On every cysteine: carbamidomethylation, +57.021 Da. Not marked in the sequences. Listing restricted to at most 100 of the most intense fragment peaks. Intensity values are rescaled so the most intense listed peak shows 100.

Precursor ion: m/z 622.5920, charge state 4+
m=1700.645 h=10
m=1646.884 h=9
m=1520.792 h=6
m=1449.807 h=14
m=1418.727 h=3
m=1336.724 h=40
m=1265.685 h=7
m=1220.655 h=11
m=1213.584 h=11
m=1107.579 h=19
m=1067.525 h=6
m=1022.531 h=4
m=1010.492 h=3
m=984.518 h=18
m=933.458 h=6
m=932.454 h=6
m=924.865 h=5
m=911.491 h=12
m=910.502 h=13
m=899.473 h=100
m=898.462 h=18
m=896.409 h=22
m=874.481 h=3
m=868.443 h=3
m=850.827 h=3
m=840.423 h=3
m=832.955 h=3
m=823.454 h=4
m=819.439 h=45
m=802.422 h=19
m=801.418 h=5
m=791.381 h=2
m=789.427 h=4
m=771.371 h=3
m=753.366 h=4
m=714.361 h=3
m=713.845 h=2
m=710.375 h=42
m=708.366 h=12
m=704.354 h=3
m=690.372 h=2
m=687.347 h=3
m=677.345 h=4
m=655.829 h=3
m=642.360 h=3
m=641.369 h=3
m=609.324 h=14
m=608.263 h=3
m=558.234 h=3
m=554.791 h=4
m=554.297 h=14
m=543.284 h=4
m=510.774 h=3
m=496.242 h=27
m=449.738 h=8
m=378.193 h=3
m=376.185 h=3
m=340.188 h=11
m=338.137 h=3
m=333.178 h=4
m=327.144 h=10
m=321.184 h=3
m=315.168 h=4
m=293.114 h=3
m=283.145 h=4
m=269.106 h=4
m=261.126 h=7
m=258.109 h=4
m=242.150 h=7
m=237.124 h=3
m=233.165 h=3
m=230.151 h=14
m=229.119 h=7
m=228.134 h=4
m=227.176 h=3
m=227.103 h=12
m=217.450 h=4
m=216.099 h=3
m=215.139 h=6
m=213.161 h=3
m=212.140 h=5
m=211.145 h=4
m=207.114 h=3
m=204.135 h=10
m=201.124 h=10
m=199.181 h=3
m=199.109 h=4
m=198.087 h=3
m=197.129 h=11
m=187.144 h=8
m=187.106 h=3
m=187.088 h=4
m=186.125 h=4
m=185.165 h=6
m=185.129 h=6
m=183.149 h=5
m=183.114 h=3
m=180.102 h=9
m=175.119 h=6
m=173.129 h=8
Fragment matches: 204.14 is y2, 333.18 is y3, 496.24 is y4, 609.32 is y5, 710.38 is y6, 823.45 is y7, 910.50 is y8, 230.15 is b2, 641.37 is b7, 321.18 is b7^2, 1265.69 is b12, 1336.72 is b13, 1449.81 is b14, 832.96 is b16^2, 186.13 is y2-H2O, 187.11 is y2-NH3, 315.17 is y3-H2O, 510.77 is y9-H2O^2, 1022.53 is y19-H2O^2, 212.14 is b2-H2O, 1646.88 is b16-H2O, 198.09 is internal AGS-H2O, 216.10 is internal AGS, 228.13 is internal VAG
Shortlist:
1. TKPVAGSLRPEEALQSLTIYEGK	99%
Theoretical neutral mass: 2486.3381 Da; Error: +0.3 ppm; Bonds covered: 12 of 22; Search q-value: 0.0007; Organism: Danio rerio; Neutral mass: 2486.339 Da

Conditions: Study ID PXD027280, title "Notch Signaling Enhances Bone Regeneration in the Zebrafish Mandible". Sample from Danio rerio. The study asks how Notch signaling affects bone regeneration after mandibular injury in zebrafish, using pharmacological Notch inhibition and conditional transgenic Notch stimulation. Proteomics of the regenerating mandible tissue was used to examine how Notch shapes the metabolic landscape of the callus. Recorded for this sample: material: regenerating mandible tissue. Proteolytic enzyme: trypsin. Measurements were performed with Q Exactive HF as the instrument. Peaks come from MaxQuant's processed lists, in which most multiply charged fragments are given as 1+.